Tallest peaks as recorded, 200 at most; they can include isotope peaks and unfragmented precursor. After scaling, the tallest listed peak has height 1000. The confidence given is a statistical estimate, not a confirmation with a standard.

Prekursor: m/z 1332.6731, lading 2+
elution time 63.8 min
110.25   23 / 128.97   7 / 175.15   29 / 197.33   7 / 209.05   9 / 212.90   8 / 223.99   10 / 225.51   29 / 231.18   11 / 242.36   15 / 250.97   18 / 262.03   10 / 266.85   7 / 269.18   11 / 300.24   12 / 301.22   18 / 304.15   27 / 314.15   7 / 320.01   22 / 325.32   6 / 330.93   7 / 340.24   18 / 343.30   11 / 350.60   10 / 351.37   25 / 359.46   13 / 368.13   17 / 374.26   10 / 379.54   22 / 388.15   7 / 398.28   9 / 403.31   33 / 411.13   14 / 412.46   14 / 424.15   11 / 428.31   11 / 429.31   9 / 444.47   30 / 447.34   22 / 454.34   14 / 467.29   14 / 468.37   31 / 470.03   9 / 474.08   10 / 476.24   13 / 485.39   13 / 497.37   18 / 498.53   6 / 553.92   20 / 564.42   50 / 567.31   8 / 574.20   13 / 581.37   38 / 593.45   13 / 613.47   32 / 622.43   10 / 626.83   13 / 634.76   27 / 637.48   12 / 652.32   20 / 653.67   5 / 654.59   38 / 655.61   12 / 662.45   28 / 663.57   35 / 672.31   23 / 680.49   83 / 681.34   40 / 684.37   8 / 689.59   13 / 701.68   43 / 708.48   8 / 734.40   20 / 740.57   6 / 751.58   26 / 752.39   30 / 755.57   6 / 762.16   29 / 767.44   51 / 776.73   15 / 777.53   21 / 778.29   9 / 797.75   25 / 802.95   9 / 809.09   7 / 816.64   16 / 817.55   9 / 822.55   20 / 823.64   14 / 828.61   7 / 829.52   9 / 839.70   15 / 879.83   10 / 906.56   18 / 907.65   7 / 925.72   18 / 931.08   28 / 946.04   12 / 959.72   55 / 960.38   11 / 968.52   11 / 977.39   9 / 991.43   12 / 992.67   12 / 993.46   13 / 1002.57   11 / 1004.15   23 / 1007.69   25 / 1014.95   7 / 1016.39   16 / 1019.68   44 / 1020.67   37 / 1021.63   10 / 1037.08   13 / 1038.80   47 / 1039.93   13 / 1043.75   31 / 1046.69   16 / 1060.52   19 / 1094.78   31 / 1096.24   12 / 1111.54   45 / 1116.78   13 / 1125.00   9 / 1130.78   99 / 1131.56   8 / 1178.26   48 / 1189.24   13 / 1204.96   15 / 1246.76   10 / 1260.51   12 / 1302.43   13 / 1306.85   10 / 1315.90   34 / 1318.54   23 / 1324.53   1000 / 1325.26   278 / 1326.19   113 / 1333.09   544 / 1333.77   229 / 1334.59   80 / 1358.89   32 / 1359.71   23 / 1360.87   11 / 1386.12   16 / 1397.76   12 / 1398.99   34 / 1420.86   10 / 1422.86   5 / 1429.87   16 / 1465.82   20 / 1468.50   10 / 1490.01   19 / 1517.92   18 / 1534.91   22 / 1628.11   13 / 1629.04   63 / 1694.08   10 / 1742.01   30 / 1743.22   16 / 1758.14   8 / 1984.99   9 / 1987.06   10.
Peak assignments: 175.15 = y1 +R | 304.15 = y2 +E | 403.31 = y3 +V | 1130.78 = y11 | 1358.89 = y13 +LD | 1742.01 = y17 | 444.47 = b4 | 581.37 = b5 +H | 680.49 = b6 +V | 751.58 = b7 +A | 1534.91 = b15 | 564.42 = b5-NH3 | 662.45 = b6-H2O | 663.57 = b6-NH3 | 734.40 = b7-NH3 | 1019.68 = b10-H2O | 110.25 = H immonium | 681.34 = b6 isotope | 1359.71 = y13 isotope
Best hit: QIAMHVAATNPTALDASGVDQAVVER [99%]
Modified residues: none
Chemical formula: C112H186N34O39S
Calculated monoisotopic mass: 2663.3337 Da
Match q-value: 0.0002
From protein: Elongation factor Ts (tsf, A9W4G4)
Protein positions: 188-213
Observed mass: 2663.332 Da

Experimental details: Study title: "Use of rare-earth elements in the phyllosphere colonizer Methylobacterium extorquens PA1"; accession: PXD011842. The sample was prepared from Methylorubrum extorquens PA1. Experimental condition: strain: PA1; material: bacterial cells. Proteins were subjected to digestion with trypsin. Note that the data were acquired on Orbitrap Fusion with HCD fragmentation. Fragment tolerance: 0.5 m/z.